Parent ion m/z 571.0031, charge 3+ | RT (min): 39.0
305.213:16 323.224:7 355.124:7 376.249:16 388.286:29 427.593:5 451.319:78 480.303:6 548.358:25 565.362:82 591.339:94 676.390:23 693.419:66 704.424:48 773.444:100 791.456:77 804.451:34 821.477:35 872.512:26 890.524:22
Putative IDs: {"(tmtpro)-ASQLSVQQNK(tmtpro)": "high, 99%"}
Modifications: a TMTpro tag on the N-terminus and a TMTpro tag on K10
Formula: C61[13C]14H129N17[15N]4O23
Precursor error: -2.7 ppm
Matched intensity: 90%
Cleavages seen: 8 of 9
Measured neutral mass: 1709.987 Da
Fragment ions: 305.213 intact tag, 376.249 b1, 451.319 y1, 565.362 y2, 591.339 b3, 676.390 y3-NH3, 693.419 y3, 704.424 b4, 773.444 b5-H2O, 791.456 b5, 804.451 y4-NH3, 821.477 y4, 872.512 b6-H2O, 890.524 b6

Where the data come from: Organism(s): Homo sapiens. Urea lysis, reduction/alkylation, Lys-C digestion, TMTpro 16-plex labelling, pooling, high-pH reversed-phase fractionation into 24 concatenated fractions; nanoLC C18 120-min gradient, Q Exactive HF-X, top-20 DDA. Experimental condition: run type: fraction series; extract: whole proteome (no phospho-enrichment); tmt channels: vehicle (DMSO) or ALK inhibitor (AL1), monoculture or coculture with fibroblasts, 4 replicates each; fraction: 17.